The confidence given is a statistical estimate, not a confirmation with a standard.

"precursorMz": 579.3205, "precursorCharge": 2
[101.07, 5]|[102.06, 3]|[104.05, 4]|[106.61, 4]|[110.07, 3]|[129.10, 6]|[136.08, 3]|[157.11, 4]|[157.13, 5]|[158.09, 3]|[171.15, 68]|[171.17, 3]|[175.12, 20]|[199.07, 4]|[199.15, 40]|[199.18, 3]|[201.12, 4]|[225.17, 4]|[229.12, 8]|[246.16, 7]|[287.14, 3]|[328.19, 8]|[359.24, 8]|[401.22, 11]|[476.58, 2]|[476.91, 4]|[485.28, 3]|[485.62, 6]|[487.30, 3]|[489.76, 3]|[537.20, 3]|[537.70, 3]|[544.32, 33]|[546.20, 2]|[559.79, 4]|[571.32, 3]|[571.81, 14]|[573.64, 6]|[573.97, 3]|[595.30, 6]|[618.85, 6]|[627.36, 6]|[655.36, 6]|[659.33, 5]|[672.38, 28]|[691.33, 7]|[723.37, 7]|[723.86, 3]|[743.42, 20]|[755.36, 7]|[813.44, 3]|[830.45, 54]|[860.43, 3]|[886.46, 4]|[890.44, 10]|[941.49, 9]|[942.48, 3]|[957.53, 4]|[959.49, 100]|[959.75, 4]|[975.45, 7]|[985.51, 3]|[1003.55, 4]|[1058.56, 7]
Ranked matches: {"VVESAQGQLAR": "99%"}
Molecular formula: C48H84N16O17; Precursor mass error: +5.5 ppm; Bond coverage: 10 of 10; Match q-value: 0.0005; Neutral mass: 1156.626 Da; Peptide ends: one end was not made by the enzyme; Order taken from the database: none
Fragment assignments: [(175.12, "y1"), (246.16, "y2"), (359.24, "y3"), (487.30, "y4"), (544.32, "y5"), (672.38, "y6"), (743.42, "y7"), (830.45, "y8"), (959.49, "y9"), (1058.56, "y10"), (199.15, "b2"), (328.19, "b3"), (157.11, "y1-H2O"), (158.09, "y1-NH3"), (655.36, "y6-NH3"), (941.49, "y9-H2O"), (942.48, "y9-NH3"), (171.15, "a2"), (201.12, "int(VE-CO)"), (229.12, "int(VE)"), (287.14, "int(SAQ)"), (101.07, "imm. Q"), (102.06, "imm. E")]

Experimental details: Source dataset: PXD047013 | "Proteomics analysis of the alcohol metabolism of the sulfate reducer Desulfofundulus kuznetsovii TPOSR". Source species: Desulfofundulus sp. TPOSR. Sample conditions: strain: TPOSR (DSM 110707); genome: GCF_011393055.1; material: cells; treatment: lactate (20 mM) as electron donor; time: mid-exponential phase. Enzymatic digestion was performed using trypsin. MS2 spectra: HCD, acquired on Orbitrap Exploris 480.